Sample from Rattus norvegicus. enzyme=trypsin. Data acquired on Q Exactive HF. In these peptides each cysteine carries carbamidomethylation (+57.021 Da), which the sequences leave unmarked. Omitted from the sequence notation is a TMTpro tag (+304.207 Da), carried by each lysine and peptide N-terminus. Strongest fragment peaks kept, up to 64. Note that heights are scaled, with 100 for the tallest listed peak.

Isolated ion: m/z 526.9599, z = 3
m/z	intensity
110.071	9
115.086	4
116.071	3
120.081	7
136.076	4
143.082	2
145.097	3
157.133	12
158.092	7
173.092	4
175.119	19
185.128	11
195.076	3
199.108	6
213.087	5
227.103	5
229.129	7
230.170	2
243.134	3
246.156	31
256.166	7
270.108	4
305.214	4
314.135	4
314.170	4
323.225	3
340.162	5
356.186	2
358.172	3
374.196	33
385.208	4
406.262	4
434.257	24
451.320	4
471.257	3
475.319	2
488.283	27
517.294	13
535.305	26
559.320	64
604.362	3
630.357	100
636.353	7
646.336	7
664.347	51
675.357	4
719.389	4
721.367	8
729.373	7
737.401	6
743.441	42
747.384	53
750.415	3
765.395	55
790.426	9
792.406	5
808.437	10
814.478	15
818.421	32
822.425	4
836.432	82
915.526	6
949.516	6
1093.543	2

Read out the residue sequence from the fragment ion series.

The precursor appears at m/z 526.9599 with charge 3+; its neutral mass is 1577.858 Da.

y ladder from the C-terminus, baseline water + proton = 19.018:
y1 175.119: +156.101 = R
y2 246.156: +71.037 = A
y4 488.283: +242.127 = a gap consistent with E + L/I
y5 559.320: +71.037 = A
y6 630.357: +71.037 = A
y7 743.441: +113.084 = L/I
y8 814.478: +71.037 = A
y9 915.526: +101.048 = T
Delta (MH+ - last y): 663.34 = unidentified residues

b ions read from the N-terminal end; the starting point is a proton (1.007):
b1 434.257: +433.250 = E with the terminal +304.21
b2 535.305: +101.048 = T
b3 664.347: +129.042 = E
b4 765.395: +101.048 = T
b5 836.432: +71.037 = A
b6 949.516: +113.084 = L/I

That gives ETETALAA[242.127]AR; these steps do not settle the rest. I and L are not distinguished.

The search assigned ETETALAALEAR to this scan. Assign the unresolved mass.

The gap of 242.127 is LE, calculated 242.127.
Total: 1577.859 Da calculated, 1577.858 Da from the precursor.

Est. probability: 99%
Peak labels:
- y6, 630.357
- b5, 836.432
- y5, 559.320
- b4, 765.395
- b4-H2O, 747.384
- b3, 664.347
- y7, 743.441
- b5-H2O, 818.421
- y2, 246.156
- y4, 488.283
- b2, 535.305
- b1, 434.257
- y1, 175.119
- y8, 814.478
- b2-H2O, 517.294
- internal-AL-CO, 157.133
- internal-AL, 185.128
- a5, 808.437
- internal-ALA, 256.166
- b3-H2O, 646.336
- y1-NH3, 158.092
- y2-NH3, 229.129
- a3, 636.353
- a4, 737.401
- b6, 949.516
- y9, 915.526
- internal-AA-CO, 115.086
- internal-ALE, 314.170
- tag ion, 305.214
- internal-AALE, 385.208
- a1, 406.262
- internal-TA, 173.092
- internal-LE, 243.134
- y4-NH3, 471.257
- y3-NH3, 358.172
- internal-TA-CO, 145.097
- internal-AA, 143.082